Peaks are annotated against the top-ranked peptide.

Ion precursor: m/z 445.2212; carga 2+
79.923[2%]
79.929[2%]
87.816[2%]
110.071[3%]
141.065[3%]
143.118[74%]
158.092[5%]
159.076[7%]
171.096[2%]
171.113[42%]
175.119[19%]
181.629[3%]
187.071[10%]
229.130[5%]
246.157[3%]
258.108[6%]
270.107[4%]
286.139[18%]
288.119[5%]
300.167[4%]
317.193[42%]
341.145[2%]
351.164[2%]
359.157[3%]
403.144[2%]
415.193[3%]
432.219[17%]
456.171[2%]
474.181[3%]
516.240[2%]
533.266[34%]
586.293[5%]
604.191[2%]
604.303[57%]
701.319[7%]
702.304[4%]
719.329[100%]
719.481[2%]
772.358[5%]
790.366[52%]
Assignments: y7 = 719.33, a2 = 143.12, y6 = 604.30, y8 = 790.37, y3 = 317.19, b2 = 171.11, y5 = 533.27, y1 = 175.12, b3 = 286.14, y4 = 432.22, int AD = 187.07, int AD-CO = 159.08, y7-H2O = 701.32, int ADA = 258.11, int DAT = 288.12, y6-H2O = 586.29, y1-NH3 = 158.09, y2-NH3 = 229.13, y8-H2O = 772.36, y7-NH3 = 702.30, y3-NH3 = 300.17, int DAT-H2O = 270.11, y2 = 246.16, int ADAT = 359.16, y4-NH3 = 415.19, y7-H2O²⁺ = 351.16, int DATD = 403.14, y5-NH3 = 516.24
First choice: VADATDAAR
Confidence: 99%
Also possible: n/a
Molecular formula: C35H60N12O15; Matched intensity: 95%; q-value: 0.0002; Neutral mass: 888.428 Da; Specificity: one end was not made by the enzyme; Order taken from the database: none

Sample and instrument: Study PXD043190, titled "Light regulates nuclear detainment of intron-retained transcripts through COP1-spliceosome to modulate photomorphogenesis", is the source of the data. The sample was prepared from Arabidopsis thaliana. Experimental condition: genotype: DCS2 overexpression (YFP tag); treatment: immunoprecipitation bait DCS2 (YFP tag). Digestion was done with trypsin. Fragment spectra were generated by HCD and measured on Orbitrap Fusion.